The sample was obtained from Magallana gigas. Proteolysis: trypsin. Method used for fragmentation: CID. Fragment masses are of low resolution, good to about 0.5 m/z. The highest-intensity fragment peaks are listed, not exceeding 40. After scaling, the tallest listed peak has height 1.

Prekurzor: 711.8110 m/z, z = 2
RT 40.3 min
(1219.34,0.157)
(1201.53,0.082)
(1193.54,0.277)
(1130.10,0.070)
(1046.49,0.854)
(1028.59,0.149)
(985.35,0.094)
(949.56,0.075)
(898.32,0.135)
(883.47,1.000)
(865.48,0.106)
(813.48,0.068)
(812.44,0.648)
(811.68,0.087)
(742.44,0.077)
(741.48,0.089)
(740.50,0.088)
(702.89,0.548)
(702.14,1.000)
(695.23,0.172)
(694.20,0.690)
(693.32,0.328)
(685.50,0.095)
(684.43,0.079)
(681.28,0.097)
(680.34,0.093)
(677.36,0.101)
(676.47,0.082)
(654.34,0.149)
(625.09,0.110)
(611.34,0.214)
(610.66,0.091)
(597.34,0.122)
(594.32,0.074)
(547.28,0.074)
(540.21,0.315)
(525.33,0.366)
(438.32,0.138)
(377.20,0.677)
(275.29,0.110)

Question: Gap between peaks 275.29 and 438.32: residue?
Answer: The difference is 163.03, which corresponds to tyrosine (Y), residue mass 163.06.

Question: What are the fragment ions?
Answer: y3 = 275.29; y4 = 438.32; y5 = 525.33; y6 = 654.34; y8 = 812.44; y9 = 883.47; y10 = 1046.49; y11 = 1193.54; y11++ = 597.34; b3 = 377.20; b4 = 540.21; b5 = 611.34; b8 = 898.32; b9 = 985.35; y9-H2O = 865.48; y10-H2O = 1028.59; b5-NH3 = 594.32; b11-H2O = 1201.53; a6 = 684.43; parent-H2O++ = 702.89; y8 13C = 813.48

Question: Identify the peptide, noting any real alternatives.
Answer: NDFYATGESYAGK, 99%

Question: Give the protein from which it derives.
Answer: Putative serine carboxypeptidase CPVL (CGI_10007785, K1Q7K0), residues 205 to 217 (not unique: other genes encoding it, 3).

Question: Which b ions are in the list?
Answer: b3, b4, b5, b8 and b9.